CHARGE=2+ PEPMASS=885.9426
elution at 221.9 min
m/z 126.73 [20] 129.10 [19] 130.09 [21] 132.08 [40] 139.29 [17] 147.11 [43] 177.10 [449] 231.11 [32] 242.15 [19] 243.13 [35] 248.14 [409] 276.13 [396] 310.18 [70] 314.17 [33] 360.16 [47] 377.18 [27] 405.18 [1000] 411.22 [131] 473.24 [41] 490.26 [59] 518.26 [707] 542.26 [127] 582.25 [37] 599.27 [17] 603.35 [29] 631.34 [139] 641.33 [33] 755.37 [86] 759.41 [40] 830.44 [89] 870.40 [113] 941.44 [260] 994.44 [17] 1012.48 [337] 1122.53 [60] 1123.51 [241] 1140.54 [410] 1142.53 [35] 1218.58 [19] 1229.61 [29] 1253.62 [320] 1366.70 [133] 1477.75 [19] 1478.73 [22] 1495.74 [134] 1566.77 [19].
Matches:
1. [Carbamidomethyl]-FAELIQAADNVMTYK (confidence 85%)
Calculated mass: 1769.8658 Da; Share of listed intensity explained: 95%; Bond coverage: 14 of 14; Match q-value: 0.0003; Observed mass: 1769.871 Da; Residues whose order the peaks leave open: none
Peak assignments:
147.11: y1
310.18: y2
411.22: y3
542.26: y4
641.33: y5
755.37: y6
870.40: y7
941.44: y8
1012.48: y9
1140.54: y10
1253.62: y11
1366.70: y12
1495.74: y13
1566.77: y14
276.13: b2
405.18: b3
518.26: b4
631.34: b5
759.41: b6
830.44: b7
1229.61: b11
129.10: y1-18
130.09: y1-17
1122.53: y10-18
1123.51: y10-17
1477.75: y13-18
177.10: a1
248.14: a2
377.18: a3
490.26: a4
603.35: a5
242.15: int IQ
243.13: int EL
314.17: int AEL

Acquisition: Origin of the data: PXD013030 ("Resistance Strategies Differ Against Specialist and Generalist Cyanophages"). Conditions of this sample: organism: Synechococcus; treatment: cyanophage infection. Enzyme: trypsin. MS instrument: Q Exactive | fragmentation: HCD.